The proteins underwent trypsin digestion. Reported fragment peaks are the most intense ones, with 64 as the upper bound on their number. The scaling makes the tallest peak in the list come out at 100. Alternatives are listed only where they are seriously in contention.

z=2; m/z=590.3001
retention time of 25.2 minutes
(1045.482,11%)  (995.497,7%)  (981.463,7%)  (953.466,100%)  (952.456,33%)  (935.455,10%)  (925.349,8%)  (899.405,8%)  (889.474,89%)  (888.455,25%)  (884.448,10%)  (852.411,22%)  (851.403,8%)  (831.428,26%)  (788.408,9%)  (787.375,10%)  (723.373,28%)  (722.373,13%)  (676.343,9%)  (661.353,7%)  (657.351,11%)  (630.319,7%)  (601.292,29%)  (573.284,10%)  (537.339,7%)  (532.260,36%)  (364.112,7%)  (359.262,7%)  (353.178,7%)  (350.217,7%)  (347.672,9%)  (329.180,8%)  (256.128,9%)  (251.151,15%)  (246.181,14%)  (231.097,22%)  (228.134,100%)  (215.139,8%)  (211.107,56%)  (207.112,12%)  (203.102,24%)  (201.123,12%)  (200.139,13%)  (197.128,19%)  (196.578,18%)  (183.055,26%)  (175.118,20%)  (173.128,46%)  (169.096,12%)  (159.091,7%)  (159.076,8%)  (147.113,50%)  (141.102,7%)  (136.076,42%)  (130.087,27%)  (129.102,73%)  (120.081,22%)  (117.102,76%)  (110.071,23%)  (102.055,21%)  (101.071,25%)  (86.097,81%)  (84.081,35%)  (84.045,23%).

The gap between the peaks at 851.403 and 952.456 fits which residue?
Gap: 101.053 | Match: threonine (T) | Residue mass: 101.048

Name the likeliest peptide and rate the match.
VQTESM[Oxidation]ELVK
ID confidence: 99%

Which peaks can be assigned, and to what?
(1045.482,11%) [n/a]  (995.497,7%) [n/a]  (981.463,7%) [n/a]  (953.466,100%) [n/a]  (952.456,33%) [y8]  (935.455,10%) [n/a]  (925.349,8%) [n/a]  (899.405,8%) [n/a]  (889.474,89%) [n/a]  (888.455,25%) [n/a]  (884.448,10%) [n/a]  (852.411,22%) [n/a]  (851.403,8%) [y7]  (831.428,26%) [n/a]  (788.408,9%) [n/a]  (787.375,10%) [n/a]  (723.373,28%) [n/a]  (722.373,13%) [y6]  (676.343,9%) [n/a]  (661.353,7%) [n/a]  (657.351,11%) [n/a]  (630.319,7%) [n/a]  (601.292,29%) [n/a]  (573.284,10%) [n/a]  (537.339,7%) [n/a]  (532.260,36%) [y9-NH3++]  (364.112,7%) [n/a]  (359.262,7%) [y3]  (353.178,7%) [y6-NH3++]  (350.217,7%) [n/a]  (347.672,9%) [n/a]  (329.180,8%) [b3]  (256.128,9%) [n/a]  (251.151,15%) [n/a]  (246.181,14%) [y2]  (231.097,22%) [n/a]  (228.134,100%) [b2]  (215.139,8%) [n/a]  (211.107,56%) [b2-NH3]  (207.112,12%) [n/a]  (203.102,24%) [n/a]  (201.123,12%) [n/a]  (200.139,13%) [a2]  (197.128,19%) [n/a]  (196.578,18%) [n/a]  (183.055,26%) [n/a]  (175.118,20%) [n/a]  (173.128,46%) [n/a]  (169.096,12%) [n/a]  (159.091,7%) [n/a]  (159.076,8%) [n/a]  (147.113,50%) [y1]  (141.102,7%) [n/a]  (136.076,42%) [n/a]  (130.087,27%) [y1-NH3]  (129.102,73%) [y1-H2O]  (120.081,22%) [n/a]  (117.102,76%) [n/a]  (110.071,23%) [n/a]  (102.055,21%) [imm E]  (101.071,25%) [imm Q]  (86.097,81%) [imm L/I]  (84.081,35%) [imm K-NH3]  (84.045,23%) [imm E-H2O].

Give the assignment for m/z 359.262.
m/z 359.262 is assigned as y3, that is, the last 3 residues (LVK), charge 1+.

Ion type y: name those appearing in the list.
y1, y2, y3, y6, y7 and y8.

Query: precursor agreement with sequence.
We calculate m/z 590.2999, so the error is +0.3 ppm.